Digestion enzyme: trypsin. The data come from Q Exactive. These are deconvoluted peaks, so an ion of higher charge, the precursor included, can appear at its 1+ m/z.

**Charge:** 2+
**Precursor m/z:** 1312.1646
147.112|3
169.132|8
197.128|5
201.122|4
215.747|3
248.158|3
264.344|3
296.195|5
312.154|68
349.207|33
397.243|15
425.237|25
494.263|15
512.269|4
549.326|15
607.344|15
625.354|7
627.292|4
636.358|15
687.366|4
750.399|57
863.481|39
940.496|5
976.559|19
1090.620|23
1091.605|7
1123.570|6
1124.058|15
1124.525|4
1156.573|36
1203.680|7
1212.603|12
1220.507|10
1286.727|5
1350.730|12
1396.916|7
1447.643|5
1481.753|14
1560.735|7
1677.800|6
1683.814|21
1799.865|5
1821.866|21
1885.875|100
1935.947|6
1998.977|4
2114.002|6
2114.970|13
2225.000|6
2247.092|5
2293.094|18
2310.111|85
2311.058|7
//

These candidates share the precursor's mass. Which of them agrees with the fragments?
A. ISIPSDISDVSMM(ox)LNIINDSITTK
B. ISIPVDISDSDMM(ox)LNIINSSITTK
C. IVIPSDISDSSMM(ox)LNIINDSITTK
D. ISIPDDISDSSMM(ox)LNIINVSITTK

B, which is ISIPVDISDSDMM(ox)LNIINSSITTK. Matched b and y ions per candidate: 6 for A, 20 for B, 10 for C and 6 for D.

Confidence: good
Annotation: 147.112 y(1), 169.132 int(PV-CO), 197.128 int(PV), 201.122 b(2), 248.158 y(2), 296.195 b(3)-H2O, 312.154 int(PVD), 349.207 y(3), 397.243 int(SIPV), 425.237 int(IPVD), 512.269 int(PVDIS), 549.326 y(5), 607.344 b(6)-H2O, 625.354 b(6), 627.292 int(PVDISD), 636.358 y(6), 750.399 y(7), 863.481 y(8), 940.496 b(9), 976.559 y(9), 1090.620 y(10), 1124.525 b(11)-H2O, 1203.680 y(11), 1286.727 y(12)-CH4SO, 1350.730 y(12), 1481.753 y(13), 1683.814 y(15), 1885.875 y(17), 1998.977 y(18), 2114.002 y(19), 2293.094 y(21)-NH3, 2310.111 y(21)